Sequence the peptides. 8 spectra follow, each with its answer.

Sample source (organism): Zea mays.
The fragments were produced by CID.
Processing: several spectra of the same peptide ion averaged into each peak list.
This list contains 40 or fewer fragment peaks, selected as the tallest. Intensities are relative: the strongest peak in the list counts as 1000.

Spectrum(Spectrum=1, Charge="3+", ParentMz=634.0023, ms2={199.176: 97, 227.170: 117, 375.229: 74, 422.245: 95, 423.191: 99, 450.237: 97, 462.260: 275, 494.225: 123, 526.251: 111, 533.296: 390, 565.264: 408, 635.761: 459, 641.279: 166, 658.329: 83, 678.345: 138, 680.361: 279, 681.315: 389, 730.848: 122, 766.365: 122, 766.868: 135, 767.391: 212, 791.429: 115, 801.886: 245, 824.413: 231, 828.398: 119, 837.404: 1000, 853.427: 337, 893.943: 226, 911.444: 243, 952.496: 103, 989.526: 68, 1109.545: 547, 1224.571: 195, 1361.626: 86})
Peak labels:
ion	m/z
y3	375.229
y4	462.260
y5	533.296
y6	680.361
y7	767.391
y8	824.413
y9	911.444
y11	1109.545
y12	1224.571
y13	1361.626
y13++	681.315
y14++	730.848
y15++	766.365
y16++	801.886
y17++	837.404
y18++	893.943
b2	227.170
b8	791.429
b10	989.526
y17-H2O++	828.398
a2	199.176
internal-AVHD	423.191
y15++ isotope	766.868
Peptide: LLAAAVHDPTSGSFASSIR
Confidence in the match: 99%

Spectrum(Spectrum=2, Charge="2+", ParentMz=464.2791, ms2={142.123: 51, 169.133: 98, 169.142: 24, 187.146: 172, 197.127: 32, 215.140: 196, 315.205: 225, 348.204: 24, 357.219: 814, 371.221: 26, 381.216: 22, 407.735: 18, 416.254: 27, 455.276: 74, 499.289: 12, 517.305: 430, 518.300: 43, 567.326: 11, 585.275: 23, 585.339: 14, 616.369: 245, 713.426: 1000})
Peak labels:
ion	m/z
y3	315.205
y4	416.254
y5	517.305
y6	616.369
y7	713.426
y7++	357.219
y8++	407.735
b2	215.140
y5-H2O	499.289
y7-H2O++	348.204
b2-H2O	197.127
a2	187.146
precursor-H2O++	455.276
internal-PVTTPA	567.326
y5 isotope	518.300
Peptide: LTPVTTPAK
Confidence in the match: 99%

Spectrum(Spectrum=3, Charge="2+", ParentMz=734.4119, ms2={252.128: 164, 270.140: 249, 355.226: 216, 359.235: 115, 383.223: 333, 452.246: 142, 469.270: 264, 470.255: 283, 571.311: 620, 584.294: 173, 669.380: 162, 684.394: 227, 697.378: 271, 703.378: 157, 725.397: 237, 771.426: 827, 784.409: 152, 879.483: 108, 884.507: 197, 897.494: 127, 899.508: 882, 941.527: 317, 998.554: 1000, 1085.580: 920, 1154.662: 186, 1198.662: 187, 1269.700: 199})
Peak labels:
ion	m/z
y3	359.235
y5	571.311
y6	684.394
y7	771.426
y8	884.507
y9	941.527
y10	998.554
y11	1085.580
y12	1198.662
y13	1269.700
b3	270.140
b4	383.223
b5	470.255
b7	584.294
b8	697.378
b9	784.409
b10	897.494
b3-H2O	252.128
b5-H2O	452.246
b10-H2O	879.483
a4	355.226
a8	669.380
precursor-H2O++	725.397
Peptide: PTALSGGISLPDALR
Confidence in the match: 99%

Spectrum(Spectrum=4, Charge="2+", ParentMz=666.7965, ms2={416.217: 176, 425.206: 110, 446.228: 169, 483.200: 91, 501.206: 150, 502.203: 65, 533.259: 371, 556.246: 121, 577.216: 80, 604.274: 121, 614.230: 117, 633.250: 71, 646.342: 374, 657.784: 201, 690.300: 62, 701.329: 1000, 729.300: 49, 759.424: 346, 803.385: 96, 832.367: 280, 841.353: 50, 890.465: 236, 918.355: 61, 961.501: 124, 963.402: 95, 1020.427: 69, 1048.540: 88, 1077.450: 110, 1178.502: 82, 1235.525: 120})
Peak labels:
ion	m/z
y4	416.217
y6	604.274
y7	701.329
y8	832.367
y9	963.402
y10	1020.427
y11	1077.450
y12	1178.502
y13	1235.525
b6	501.206
b8	729.300
y10-NH3++	502.203
b6-H2O	483.200
b7-H2O	614.230
precursor-H2O++	657.784
Peptide: PGTGGMMPGMPGSR
Confidence in the match: 99%

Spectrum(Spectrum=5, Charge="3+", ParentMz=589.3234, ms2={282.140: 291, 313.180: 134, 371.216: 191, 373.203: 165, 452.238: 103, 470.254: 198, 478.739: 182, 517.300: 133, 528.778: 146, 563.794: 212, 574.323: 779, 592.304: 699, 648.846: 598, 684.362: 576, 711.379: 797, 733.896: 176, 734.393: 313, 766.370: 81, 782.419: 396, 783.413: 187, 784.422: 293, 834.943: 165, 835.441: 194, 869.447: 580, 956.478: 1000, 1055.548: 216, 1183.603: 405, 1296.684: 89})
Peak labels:
ion	m/z
y5	517.300
y6	574.323
y8	782.419
y9	869.447
y10	956.478
y10++	478.739
y12++	563.794
y13	1183.603
y13++	592.304
y14	1296.684
y14++	648.846
y15++	684.362
y16++	733.896
y17++	784.422
y18++	834.943
b5	470.254
b12	1055.548
b3-H2O	282.140
internal-ALGA	313.180
internal-TTVA	373.203
y8 isotope	783.413
y18++ isotope	835.441
Peptide: PTTVALGAVSSAHGSALAR
Confidence in the match: 99%

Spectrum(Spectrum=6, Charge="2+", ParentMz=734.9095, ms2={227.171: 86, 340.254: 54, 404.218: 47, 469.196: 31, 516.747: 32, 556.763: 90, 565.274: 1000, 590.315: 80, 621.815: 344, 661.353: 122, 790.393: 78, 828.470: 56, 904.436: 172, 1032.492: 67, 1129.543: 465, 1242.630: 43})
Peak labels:
ion	m/z
y4	404.218
y6	590.315
y7	661.353
y8	790.393
y9	904.436
y10	1032.492
y10++	516.747
y11	1129.543
y11++	565.274
y12	1242.630
y12++	621.815
b2	227.171
b3	340.254
y11-NH3++	556.763
internal-PQNE	469.196
Peptide: LLLPQNEASVAGTR
Confidence in the match: 99%

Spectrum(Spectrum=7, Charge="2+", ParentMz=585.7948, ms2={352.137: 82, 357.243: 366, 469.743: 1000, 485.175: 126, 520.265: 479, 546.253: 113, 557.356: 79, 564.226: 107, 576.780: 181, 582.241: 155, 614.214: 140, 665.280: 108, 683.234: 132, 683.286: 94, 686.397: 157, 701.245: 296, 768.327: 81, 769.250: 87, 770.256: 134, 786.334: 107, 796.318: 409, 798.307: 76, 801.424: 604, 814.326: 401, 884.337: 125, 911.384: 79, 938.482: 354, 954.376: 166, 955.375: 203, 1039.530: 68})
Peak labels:
ion	m/z
y3	357.243
y5	557.356
y6	686.397
y7	801.424
y8	938.482
y8++	469.743
y9	1039.530
y9++	520.265
b4	485.175
b5	614.214
b6	701.245
b7	814.326
b8	911.384
b3-H2O	352.137
b6-H2O	683.234
b7-H2O	796.318
a7	786.334
precursor-H2O++	576.780
Peptide: MTHDESLPLK
Confidence in the match: 99%

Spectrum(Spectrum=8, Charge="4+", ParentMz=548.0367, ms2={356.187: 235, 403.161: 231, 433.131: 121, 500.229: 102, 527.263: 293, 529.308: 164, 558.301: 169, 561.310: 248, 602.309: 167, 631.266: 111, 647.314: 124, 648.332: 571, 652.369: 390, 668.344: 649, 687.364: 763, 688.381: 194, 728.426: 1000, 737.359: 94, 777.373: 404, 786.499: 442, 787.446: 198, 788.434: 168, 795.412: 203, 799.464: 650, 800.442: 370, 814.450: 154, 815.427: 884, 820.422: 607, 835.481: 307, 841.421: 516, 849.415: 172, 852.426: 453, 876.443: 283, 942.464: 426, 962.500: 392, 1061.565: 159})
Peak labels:
ion	m/z
y4	527.263
y7	841.421
y8	942.464
b6	652.369
b7	815.427
b8	962.500
b9	1061.565
y6-NH3	737.359
a7	787.446
Peptide: LLRPDGYFVWTSNLNTHR
Confidence in the match: 90%